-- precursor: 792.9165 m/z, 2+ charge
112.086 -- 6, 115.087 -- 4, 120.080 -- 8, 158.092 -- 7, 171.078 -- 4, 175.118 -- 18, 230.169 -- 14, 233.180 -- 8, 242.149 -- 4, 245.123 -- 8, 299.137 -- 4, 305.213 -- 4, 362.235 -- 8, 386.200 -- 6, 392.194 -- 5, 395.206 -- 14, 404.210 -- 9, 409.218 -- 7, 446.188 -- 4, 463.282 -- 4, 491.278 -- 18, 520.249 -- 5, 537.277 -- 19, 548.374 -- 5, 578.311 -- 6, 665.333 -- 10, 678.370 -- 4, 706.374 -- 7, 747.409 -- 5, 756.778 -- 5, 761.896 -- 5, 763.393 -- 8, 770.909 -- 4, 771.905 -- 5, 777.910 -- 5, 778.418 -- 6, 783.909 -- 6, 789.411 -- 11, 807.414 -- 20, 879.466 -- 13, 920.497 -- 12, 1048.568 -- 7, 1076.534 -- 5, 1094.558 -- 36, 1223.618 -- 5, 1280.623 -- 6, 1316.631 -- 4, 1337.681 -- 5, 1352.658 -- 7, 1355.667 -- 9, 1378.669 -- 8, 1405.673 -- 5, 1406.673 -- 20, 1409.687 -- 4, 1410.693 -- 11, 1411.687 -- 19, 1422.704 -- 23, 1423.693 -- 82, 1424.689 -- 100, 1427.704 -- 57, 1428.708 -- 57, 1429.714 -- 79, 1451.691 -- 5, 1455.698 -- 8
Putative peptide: [TMTpro]-GESQTLQQFSR (99%)
Modifications: a TMTpro tag on the N-terminus
Molecular formula: C61[13C]7H110N18[15N]2O23
Matched intensity: 30%
Bond coverage: 9 of 10
From protein: Spectrin alpha chain, non-erythrocytic 1 (SPTAN1, Q13813)
Specificity: one end was not made by the enzyme
Stretches of unproven order: F9-S10
Peak labels: 1094.558 y9, 807.414 b5, 537.277 y4, 175.118 y1, 491.278 b2, 879.466 y7, 920.497 b6, 789.411 b5-H2O, 665.333 y5, 362.235 b1, 245.123 y2-NH3, 120.080 imm(F), 706.374 b4, 158.092 y1-NH3, 409.218 y3, 1048.568 b7, 778.418 y6, 578.311 b3, 783.909 prec-H2O++, 112.086 imm(R-NH3), 392.194 y3-NH3, 520.249 y4-NH3, 1076.534 y9-H2O, 305.213 tag ion, 678.370 a4, 463.282 a2, 446.188 internal-ESQT

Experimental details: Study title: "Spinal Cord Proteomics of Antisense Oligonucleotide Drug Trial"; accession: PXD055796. The analysed material came from Homo sapiens. Recorded for this sample: run type: fraction series; material: spinal cord tissue; extract: high-pH reversed-phase peptide fraction; fraction: 60. Protease used: trypsin. Instrument: Orbitrap Astral (fragmentation by HCD).